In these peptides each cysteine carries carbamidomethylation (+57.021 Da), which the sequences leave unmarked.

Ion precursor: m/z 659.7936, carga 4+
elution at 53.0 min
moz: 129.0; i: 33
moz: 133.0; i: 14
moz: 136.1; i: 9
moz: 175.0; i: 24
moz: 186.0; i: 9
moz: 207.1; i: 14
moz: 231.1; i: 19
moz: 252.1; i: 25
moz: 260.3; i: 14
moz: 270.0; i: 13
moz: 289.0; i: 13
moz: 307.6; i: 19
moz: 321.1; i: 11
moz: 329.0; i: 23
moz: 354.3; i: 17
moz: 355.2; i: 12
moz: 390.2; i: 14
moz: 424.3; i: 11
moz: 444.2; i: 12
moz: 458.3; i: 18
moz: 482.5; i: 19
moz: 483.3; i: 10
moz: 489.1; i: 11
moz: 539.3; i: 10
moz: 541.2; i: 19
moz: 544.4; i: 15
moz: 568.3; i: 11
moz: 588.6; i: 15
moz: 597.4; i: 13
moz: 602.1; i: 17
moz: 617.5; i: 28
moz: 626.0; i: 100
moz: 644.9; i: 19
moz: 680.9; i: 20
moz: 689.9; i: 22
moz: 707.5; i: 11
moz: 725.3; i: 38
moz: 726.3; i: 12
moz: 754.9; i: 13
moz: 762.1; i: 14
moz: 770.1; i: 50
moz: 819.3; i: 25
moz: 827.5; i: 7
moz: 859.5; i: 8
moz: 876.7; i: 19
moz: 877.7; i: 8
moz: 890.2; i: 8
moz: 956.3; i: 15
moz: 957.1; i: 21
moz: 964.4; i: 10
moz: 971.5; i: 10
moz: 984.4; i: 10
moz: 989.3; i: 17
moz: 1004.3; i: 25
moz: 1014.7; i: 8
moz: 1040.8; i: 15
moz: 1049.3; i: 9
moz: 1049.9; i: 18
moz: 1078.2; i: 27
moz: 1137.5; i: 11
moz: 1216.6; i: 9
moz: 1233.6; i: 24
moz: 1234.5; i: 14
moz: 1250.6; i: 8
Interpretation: HNTEGADCNVCKPFYNDRPWR
Probability correct: 99%
Formula: C112H162N36O35S2
Calculated mass: 2635.1445 Da
Precursor mass error: +0.3 ppm
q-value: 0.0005
Measured neutral mass: 2635.145 Da
Order taken from the database: H1-N2, T3-E4, A6-D7, P13-F14, Y15-R18, P19-W20
Labelled peaks:
moz: 129.0; i: 33; id: none
moz: 133.0; i: 14; id: none
moz: 136.1; i: 9; id: imm. Y
moz: 175.0; i: 24; id: y1
moz: 186.0; i: 9; id: none
moz: 207.1; i: 14; id: none
moz: 231.1; i: 19; id: none
moz: 252.1; i: 25; id: b2
moz: 260.3; i: 14; id: none
moz: 270.0; i: 13; id: none
moz: 289.0; i: 13; id: none
moz: 307.6; i: 19; id: none
moz: 321.1; i: 11; id: none
moz: 329.0; i: 23; id: none
moz: 354.3; i: 17; id: none
moz: 355.2; i: 12; id: none
moz: 390.2; i: 14; id: none
moz: 424.3; i: 11; id: none
moz: 444.2; i: 12; id: none
moz: 458.3; i: 18; id: y3
moz: 482.5; i: 19; id: none
moz: 483.3; i: 10; id: none
moz: 489.1; i: 11; id: none
moz: 539.3; i: 10; id: b5
moz: 541.2; i: 19; id: none
moz: 544.4; i: 15; id: b14+++
moz: 568.3; i: 11; id: none
moz: 588.6; i: 15; id: none
moz: 597.4; i: 13; id: y4-NH3
moz: 602.1; i: 17; id: none
moz: 617.5; i: 28; id: none
moz: 626.0; i: 100; id: y9++
moz: 644.9; i: 19; id: none
moz: 680.9; i: 20; id: none
moz: 689.9; i: 22; id: y10++
moz: 707.5; i: 11; id: none
moz: 725.3; i: 38; id: b7
moz: 726.3; i: 12; id: b7 13C
moz: 754.9; i: 13; id: none
moz: 762.1; i: 14; id: none
moz: 770.1; i: 50; id: y11++
moz: 819.3; i: 25; id: y12++
moz: 827.5; i: 7; id: none
moz: 859.5; i: 8; id: none
moz: 876.7; i: 19; id: y13++
moz: 877.7; i: 8; id: none
moz: 890.2; i: 8; id: none
moz: 956.3; i: 15; id: y14++
moz: 957.1; i: 21; id: none
moz: 964.4; i: 10; id: none
moz: 971.5; i: 10; id: none
moz: 984.4; i: 10; id: none
moz: 989.3; i: 17; id: none
moz: 1004.3; i: 25; id: none
moz: 1014.7; i: 8; id: none
moz: 1040.8; i: 15; id: none
moz: 1049.3; i: 9; id: none
moz: 1049.9; i: 18; id: y16++
moz: 1078.2; i: 27; id: y17++
moz: 1137.5; i: 11; id: none
moz: 1216.6; i: 9; id: none
moz: 1233.6; i: 24; id: y9-NH3
moz: 1234.5; i: 14; id: y9-NH3 13C
moz: 1250.6; i: 8; id: y9

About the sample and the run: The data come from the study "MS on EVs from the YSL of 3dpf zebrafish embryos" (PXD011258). The material is from Danio rerio. The protein sample was treated with trypsin for digestion. Mass spectrometer LTQ Orbitrap, fragmentation HCD. MS2 resolution: low (0.5 m/z tolerance).